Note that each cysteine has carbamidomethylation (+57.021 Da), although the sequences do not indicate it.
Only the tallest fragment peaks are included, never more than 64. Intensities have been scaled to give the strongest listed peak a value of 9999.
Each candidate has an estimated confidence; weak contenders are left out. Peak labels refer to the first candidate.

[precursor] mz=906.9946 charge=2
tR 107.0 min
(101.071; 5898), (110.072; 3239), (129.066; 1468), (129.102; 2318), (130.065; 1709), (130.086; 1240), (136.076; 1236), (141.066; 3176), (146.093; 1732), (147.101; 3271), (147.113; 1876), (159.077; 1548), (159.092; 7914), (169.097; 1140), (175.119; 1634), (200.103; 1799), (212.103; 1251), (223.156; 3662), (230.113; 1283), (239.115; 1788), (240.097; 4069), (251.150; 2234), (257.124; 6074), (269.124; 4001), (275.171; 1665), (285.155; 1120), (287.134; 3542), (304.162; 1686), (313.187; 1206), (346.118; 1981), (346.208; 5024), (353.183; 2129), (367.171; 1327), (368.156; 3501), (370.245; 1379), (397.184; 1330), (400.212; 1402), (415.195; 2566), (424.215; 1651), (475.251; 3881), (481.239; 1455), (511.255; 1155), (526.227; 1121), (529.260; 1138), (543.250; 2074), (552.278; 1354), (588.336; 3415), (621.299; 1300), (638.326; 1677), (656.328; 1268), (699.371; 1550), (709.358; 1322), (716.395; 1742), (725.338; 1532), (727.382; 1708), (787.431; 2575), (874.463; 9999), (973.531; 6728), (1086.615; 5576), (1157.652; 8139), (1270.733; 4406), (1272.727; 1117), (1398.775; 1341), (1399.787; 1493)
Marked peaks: 147.113 y1, 275.171 y2, 346.208 y3, 475.251 y4, 588.336 y5, 716.395 y6, 787.431 y7, 874.463 y8, 973.531 y9, 1086.615 y10, 1157.652 y11, 1270.733 y12, 159.077 b2, 287.134 b3, 415.195 b4, 543.250 b5, 656.328 b6, 727.382 b7, 129.102 y1-H2O, 130.086 y1-NH3, 699.371 y6-NH3, 141.066 b2-H2O, 269.124 b3-H2O, 397.184 b4-H2O, 526.227 b5-NH3, 638.326 b6-H2O, 709.358 b7-H2O, 200.103 int AQ, 212.103 int TQ-H2O, 230.113 int TQ, 257.124 int QQ, 313.187 int QLA, 101.071 Imm-Q
Interpretation: GTQQQLALVSAQLEAQK (almost certain, 99%)
PTMs: none; Elemental formula: C77H133N23O27; Precursor mass error: +0.3 ppm; Matched intensity: 62%; Measured neutral mass: 1811.975 Da; Order taken from the database: G1-T2

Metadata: Source species: Chlamydomonas reinhardtii. Sample details: strain: 21gr (CC-1690, mt+); genotype: wild type; material: cilia. Peptides were generated by digestion with trypsin. Instrument = Q Exactive HF; fragmentation = HCD.